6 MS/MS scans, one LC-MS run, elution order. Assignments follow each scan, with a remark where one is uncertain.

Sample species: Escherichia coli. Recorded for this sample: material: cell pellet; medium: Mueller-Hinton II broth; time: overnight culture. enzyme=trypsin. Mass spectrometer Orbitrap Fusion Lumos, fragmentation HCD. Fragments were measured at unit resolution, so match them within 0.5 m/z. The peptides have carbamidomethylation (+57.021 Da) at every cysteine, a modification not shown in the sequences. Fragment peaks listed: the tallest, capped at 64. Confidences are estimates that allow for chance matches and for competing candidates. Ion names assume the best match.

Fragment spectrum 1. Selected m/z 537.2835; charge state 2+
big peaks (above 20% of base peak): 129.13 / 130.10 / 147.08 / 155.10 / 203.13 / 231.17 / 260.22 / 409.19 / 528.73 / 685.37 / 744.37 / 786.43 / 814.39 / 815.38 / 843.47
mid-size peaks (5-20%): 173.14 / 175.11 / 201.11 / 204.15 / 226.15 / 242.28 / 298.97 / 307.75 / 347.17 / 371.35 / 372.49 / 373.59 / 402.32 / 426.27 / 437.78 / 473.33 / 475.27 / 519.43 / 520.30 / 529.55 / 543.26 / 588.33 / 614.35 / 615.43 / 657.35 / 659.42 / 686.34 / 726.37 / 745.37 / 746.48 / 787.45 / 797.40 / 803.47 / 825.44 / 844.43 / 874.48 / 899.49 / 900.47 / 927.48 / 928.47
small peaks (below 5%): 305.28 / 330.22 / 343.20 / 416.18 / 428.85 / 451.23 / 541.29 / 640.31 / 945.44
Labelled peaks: 129.13 -> y1-H2O+, 147.08 -> y1+, 242.28 -> y2-H2O+, 260.22 -> y2+, 402.32 -> y6++, 416.18 -> y3+, 428.85 -> y7-H2O++, 437.78 -> y7++, 473.33 -> y8++, 640.31 -> b6-H2O+, 657.35 -> y5-NH3+, 786.43 -> y6-NH3+ or a7+, 797.40 -> b7-NH3+, 803.47 -> y6+, 814.39 -> b7+, 815.38 -> b7+ isotope, 874.48 -> y7+, 899.49 -> a8+, 927.48 -> b8+, 945.44 -> y8+
Peptide matches:
#1 QAAEQ(+0.98)ERLK, 85%
Modifications: deamidation on Q5; Theoretical neutral mass: 1072.5513 Da; Mass error: +1.1 ppm; Order taken from the database: E4-E6

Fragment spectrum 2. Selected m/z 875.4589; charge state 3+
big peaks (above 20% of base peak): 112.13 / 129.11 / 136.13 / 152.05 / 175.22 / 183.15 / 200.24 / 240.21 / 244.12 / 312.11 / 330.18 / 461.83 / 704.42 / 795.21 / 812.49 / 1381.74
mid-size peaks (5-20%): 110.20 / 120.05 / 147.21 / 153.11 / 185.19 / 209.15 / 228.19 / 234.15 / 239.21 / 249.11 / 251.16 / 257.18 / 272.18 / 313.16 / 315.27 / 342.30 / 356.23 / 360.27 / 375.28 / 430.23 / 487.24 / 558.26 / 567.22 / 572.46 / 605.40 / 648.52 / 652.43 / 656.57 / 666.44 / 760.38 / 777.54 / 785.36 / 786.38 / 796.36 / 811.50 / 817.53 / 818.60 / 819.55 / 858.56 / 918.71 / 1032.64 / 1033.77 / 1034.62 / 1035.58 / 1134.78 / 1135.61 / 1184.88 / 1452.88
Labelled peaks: 110.20 -> imm. H, 120.05 -> imm. F, 129.11 -> b2++, 175.22 -> y1+, 239.21 -> b2-H2O+, 240.21 -> b2-NH3+, 257.18 -> b2+, 272.18 -> y2-H2O+, 356.23 -> b3+, 461.83 -> b9++, 558.26 -> b5+, 605.40 -> y5+, 704.42 -> y6+, 785.36 -> b8+, 795.21 -> y14++, 817.53 -> y7+, 918.71 -> y8+, 1032.64 -> y9+, 1033.77 -> y19++, 1035.58 -> b10+, 1134.78 -> y21++
Peptide matches:
#1 KQVSDGVAHIHASFNNTIVTITDR with an M+1 precursor, 70%
#2 KQVSDGVAHIHASFN(+0.98)NTIVTITDR, 10%
#3 KQVSDGVAHIHASFNN(+0.98)TIVTITDR, 5%

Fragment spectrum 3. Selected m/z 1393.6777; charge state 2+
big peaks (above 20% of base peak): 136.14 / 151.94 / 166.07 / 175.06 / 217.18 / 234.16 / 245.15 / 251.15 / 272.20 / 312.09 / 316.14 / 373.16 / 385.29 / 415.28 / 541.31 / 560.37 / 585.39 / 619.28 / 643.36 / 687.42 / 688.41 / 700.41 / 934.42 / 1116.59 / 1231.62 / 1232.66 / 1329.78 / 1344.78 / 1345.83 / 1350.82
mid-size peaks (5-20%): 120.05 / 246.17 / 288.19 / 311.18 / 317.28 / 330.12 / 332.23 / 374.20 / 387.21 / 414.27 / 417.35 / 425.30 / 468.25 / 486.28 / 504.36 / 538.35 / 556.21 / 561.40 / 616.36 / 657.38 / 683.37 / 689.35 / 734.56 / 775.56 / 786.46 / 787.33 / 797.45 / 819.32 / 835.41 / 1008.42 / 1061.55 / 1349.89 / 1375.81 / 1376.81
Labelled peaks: 120.05 -> imm. F, 251.15 -> b2+, 414.27 -> y3-H2O+, 415.28 -> y3-NH3+, 538.35 -> b5+, 560.37 -> y4+, 797.45 -> b7+, 1008.42 -> b9-H2O+, 1061.55 -> y8+, 1231.62 -> y10+, 1232.66 -> y10+ isotope, 1329.78 -> b12+, 1344.78 -> y11+, 1345.83 -> y11+ isotope
Peptide matches:
#1 IHN(+0.98)GDMQQTVFGILGINEEEQREK, 80%

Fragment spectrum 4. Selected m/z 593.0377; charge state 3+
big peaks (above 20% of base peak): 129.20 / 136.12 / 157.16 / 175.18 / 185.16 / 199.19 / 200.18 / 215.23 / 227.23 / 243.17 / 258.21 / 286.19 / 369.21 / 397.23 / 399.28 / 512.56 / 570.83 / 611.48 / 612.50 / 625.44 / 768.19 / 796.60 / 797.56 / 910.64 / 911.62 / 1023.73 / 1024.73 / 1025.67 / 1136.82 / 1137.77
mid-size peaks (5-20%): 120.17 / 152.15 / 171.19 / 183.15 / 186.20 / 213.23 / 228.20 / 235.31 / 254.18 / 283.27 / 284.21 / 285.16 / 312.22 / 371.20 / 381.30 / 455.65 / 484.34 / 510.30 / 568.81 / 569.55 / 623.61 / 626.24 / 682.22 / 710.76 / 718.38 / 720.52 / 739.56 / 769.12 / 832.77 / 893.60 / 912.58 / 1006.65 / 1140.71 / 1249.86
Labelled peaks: 157.16 -> y1-H2O+, 175.18 -> y1+, 215.23 -> a2+, 243.17 -> b2+, 397.23 -> b4-H2O+, 510.30 -> b5-H2O+, 512.56 -> y9++, 568.81 -> y10++, 611.48 -> y5+, 612.50 -> y5+ isotope, 623.61 -> b12-H2O++, 625.44 -> y11++, 682.22 -> y12++, 710.76 -> y13++, 739.56 -> y6+, 768.19 -> y14++, 796.60 -> y7+, 797.56 -> y7+ isotope, 832.77 -> y15++, 893.60 -> y8-NH3+, 910.64 -> y8+, 911.62 -> y8+ isotope, 1006.65 -> y9-NH3+, 1023.73 -> y9+, 1024.73 -> y9+ isotope, 1136.82 -> y10+, 1137.77 -> y10+ isotope, 1249.86 -> y11+
Peptide matches:
#1 IEN(+0.98)GLLLLNGKPLLIR, 90%
Modifications: deamidation on N3; Theoretical neutral mass: 1776.0873 Da; Mass error: +2.2 ppm; Order taken from the database: P12-I15

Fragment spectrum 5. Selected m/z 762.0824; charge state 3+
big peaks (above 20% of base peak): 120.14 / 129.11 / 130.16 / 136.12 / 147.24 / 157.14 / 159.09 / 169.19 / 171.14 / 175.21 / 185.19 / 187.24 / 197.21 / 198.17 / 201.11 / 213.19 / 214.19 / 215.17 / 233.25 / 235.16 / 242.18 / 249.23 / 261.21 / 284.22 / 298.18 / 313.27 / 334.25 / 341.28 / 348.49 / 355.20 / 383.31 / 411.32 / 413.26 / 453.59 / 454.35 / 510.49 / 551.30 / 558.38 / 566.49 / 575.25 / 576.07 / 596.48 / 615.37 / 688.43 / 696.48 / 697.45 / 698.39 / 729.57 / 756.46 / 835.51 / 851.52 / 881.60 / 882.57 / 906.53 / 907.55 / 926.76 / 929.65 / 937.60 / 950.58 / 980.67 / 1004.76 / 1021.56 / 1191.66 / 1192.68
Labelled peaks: 120.14 -> imm. F, 129.11 -> y1-H2O+, 147.24 -> y1+, 171.14 -> b3++, 214.19 -> a2+, 242.18 -> b2+, 284.22 -> y2+, 313.27 -> a3+, 341.28 -> b3+, 355.20 -> y3+, 510.49 -> b9++, 558.38 -> b5-NH3+, 575.25 -> b5+, 596.48 -> b11++, 688.43 -> b6+, 696.48 -> y6+, 697.45 -> y6+ isotope, 756.46 -> precursor-H2O+++, 835.51 -> b7+, 881.60 -> y8+, 882.57 -> y8+ isotope, 906.53 -> b8+, 907.55 -> b8+ isotope, 980.67 -> y9+, 1191.66 -> b11+, 1192.68 -> b11+ isotope
Peptide matches:
#1 (+26.02)-TNVPHIFAIGDIVGQPMLAHK, 75%

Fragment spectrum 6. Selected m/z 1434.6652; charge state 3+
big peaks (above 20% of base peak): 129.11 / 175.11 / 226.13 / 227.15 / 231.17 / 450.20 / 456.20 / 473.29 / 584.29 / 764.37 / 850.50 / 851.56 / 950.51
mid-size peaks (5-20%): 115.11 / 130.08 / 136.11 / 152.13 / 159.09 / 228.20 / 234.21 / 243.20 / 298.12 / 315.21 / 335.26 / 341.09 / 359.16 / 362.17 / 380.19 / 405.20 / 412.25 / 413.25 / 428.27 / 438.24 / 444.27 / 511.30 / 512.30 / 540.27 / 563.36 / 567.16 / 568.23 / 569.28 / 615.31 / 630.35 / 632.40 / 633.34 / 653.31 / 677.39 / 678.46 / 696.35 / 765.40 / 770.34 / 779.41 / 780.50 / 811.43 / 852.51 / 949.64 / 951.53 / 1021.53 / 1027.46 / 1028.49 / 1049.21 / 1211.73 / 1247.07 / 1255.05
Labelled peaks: 129.11 -> y1-H2O+, 136.11 -> imm. Y, 159.09 -> imm. W, 234.21 -> y2+, 243.20 -> b2+, 335.26 -> y3+, 380.19 -> b3+, 450.20 -> y4+, 511.30 -> b4+, 563.36 -> y5+, 677.39 -> y6+, 696.35 -> b6+, 764.37 -> y7+, 811.43 -> b7+, 950.51 -> y8+, 951.53 -> y8+ isotope, 1021.53 -> y9+, 1027.46 -> b9+
Peptide matches:
#1 NKHMNADTDYSIAEAAFNKGETAMTINGPWAWSNIDTSK with an M+2 precursor, 55%
#2 NKHMNADTDYSIAEAAFNKGETAMTIN(+0.98)GPWAWSNIDTSK with an M+1 precursor, 30%
The 1 Da shift has two readings: isotope or deamidation.